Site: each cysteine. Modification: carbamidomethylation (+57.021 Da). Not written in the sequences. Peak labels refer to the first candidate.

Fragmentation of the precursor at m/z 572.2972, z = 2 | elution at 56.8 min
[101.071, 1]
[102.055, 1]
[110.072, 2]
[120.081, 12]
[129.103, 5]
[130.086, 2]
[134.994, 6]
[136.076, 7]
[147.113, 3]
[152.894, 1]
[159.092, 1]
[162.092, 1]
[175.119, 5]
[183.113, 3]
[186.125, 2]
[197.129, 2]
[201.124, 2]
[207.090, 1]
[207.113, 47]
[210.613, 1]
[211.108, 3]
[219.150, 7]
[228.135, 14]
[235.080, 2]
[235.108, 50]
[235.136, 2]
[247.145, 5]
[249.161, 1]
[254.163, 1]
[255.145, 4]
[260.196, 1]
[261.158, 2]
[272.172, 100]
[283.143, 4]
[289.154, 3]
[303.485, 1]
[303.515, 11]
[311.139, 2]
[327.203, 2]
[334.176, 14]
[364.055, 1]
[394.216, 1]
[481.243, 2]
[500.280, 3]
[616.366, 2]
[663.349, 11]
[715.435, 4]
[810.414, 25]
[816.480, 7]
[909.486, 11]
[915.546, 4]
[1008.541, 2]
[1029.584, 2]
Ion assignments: 175.119: y1; 272.172: y2; 500.280: y4; 663.349: y5; 810.414: y6; 909.486: y7; 235.108: b2; 334.176: b3; 481.243: b4; 254.163: y2-18; 255.145: y2-17; 207.113: a2; 219.150: internal FV-28; 247.145: internal FV; 283.143: internal FY-28; 311.139: internal FY; 394.216: internal FVF; 120.081: imm(F); 136.076: imm(Y)
Suggested sequence: SFVFYLDPR 99%
Formula: C56H78N12O14
Error: +3.3 ppm
Intensity explained: 76%
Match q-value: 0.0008
Source protein: Putative glycoside hydrolase with GxGYxYP motif (DFP98_11184, A0A3D9JRY8)
Position in protein: 228-236

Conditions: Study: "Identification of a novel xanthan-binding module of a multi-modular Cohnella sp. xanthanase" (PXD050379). The sample was prepared from Cohnella sp. A xanthan-degrading Cohnella sp. isolate from spoiled food thickener was grown on LB, glucose mineral medium or xanthan mineral medium. Culture supernatant secretomes (three biological replicates per medium) were compared by label-free proteomics to find xanthan-induced enzymes, leading to the xanthanase CspXan9 and its novel CBM66 xanthan-binding module. Conditions of this sample: strain: 56 VKM B-36720; genome: JAZDQE000000000; material: culture supernatant (secretome); extract: in-gel tryptic digest. Digestion enzyme: trypsin. The spectra come from Q Exactive HF, and fragmentation was by HCD.